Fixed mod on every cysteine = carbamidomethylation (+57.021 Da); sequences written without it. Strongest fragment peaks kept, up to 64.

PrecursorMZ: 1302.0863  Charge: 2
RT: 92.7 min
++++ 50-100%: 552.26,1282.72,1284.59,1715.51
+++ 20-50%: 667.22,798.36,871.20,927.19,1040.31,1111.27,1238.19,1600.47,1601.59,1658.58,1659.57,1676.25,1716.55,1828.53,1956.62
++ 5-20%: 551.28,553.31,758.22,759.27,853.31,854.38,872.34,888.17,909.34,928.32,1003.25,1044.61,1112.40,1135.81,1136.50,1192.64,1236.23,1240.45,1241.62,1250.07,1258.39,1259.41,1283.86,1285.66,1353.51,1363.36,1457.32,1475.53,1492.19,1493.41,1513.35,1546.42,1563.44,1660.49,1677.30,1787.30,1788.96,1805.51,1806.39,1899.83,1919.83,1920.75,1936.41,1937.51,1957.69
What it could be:
1. MSNWQGAIDSCLEALEMDPSNTK(+6.02): 99%
Mods: a heavy SILAC label on K23; Elemental formula: C101[13C]6H169N29O40S3; Calculated mass: 2602.1445 Da; Intensity explained: 69%; Cleavages seen: 16 of 22; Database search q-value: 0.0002; Source protein: Peptidyl-prolyl cis-trans isomerase D (Ppid, Q9CR16); Protein positions: 286-308; Precursor neutral mass: 2602.158 Da; Residues the ladder does not order: S2-N3, W4-Q5, P19-K23
Annotated peaks:
- y5, 552.26
- y15, 1715.51
- y8, 927.19
- y14, 1600.47
- y18, 1956.62
- y10, 1111.27
- b15, 1676.25
- y16, 1828.53
- y9, 1040.31
- b8-NH3, 871.20
- y7, 798.36
- y14 isotope, 1601.59
- y6, 667.22
- b15-H2O, 1658.58
- y15 isotope, 1716.55
- y13, 1513.35
- y11, 1240.45
- b7-NH3, 758.22
- b17 isotope, 1937.51
- b17, 1936.41
- b9, 1003.25
- y5 isotope, 553.31
- b14, 1563.44
- b8-NH3 isotope, 872.34
- b16, 1805.51
- y18 isotope, 1957.69
- b15 isotope, 1677.30
- b13, 1492.19
- y11 isotope, 1241.62
- y20^2, 1135.81
- y8 isotope, 928.32
- b12, 1363.36
- b7-NH3 isotope, 759.27
- b14-NH3, 1546.42
- y10 isotope, 1112.40
- b16 isotope, 1806.39
- y17, 1899.83
- b11, 1250.07
- y12, 1353.51
- y22^2, 1236.23
- b8, 888.17

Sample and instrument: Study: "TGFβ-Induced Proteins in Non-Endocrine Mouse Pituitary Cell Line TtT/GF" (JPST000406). In terms of species, the sample is from Mus musculus. Sample conditions: strain: TtT/GF; material: cultured cells; silac mix: vehicle (light) and SB431542 TGFβ receptor I inhibitor (heavy); fraction: fraction 1. Digest: trypsin. Instrument used: LTQ Orbitrap. Fragment masses are of low resolution, good to about 0.5 m/z.